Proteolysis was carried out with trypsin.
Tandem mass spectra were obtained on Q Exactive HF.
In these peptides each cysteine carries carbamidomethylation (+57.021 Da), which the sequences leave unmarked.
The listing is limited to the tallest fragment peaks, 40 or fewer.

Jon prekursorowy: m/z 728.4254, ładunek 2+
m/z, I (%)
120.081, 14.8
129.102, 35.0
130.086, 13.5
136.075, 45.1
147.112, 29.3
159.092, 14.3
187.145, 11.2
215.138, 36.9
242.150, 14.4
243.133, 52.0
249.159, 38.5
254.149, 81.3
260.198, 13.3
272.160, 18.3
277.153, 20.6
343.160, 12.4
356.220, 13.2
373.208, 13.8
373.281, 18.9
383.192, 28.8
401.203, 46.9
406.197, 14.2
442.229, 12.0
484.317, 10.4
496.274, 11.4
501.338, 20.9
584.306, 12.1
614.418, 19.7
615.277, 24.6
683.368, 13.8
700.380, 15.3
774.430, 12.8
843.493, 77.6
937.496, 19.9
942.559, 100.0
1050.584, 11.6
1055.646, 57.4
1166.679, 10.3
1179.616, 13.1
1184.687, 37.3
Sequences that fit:
* GTIEIVNDIQLLK (confident, 99%)
Mods: none; Theoretical neutral mass: 1454.8344 Da; Error: +1.2 ppm; Matched intensity: 78%; Bond coverage: 9 of 12; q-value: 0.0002; Order not shown by the fragments: G1-I3, N7-D8
Fragment matches: y1 = 147.11 | y2 = 260.20 | y3 = 373.28 | y4 = 501.34 | y5 = 614.42 | y7 = 843.49 | y8 = 942.56 | y9 = 1055.65 | y10 = 1184.69 | b3 = 272.16 | b4 = 401.20 | y1-H2O = 129.10 | y1-NH3 = 130.09 | y4-NH3 = 484.32 | y6-H2O++ = 356.22 | y10-H2O = 1166.68 | b3-H2O = 254.15 | b4-H2O = 383.19 | b5-H2O = 496.27 | b9-H2O = 937.50 | b11-NH3 = 1179.62 | a4 = 373.21 | TI-CO internal = 187.15 | TI internal = 215.14 | IQ internal = 242.15 | IE internal = 243.13 | NDI internal = 343.16 | IVND internal = 442.23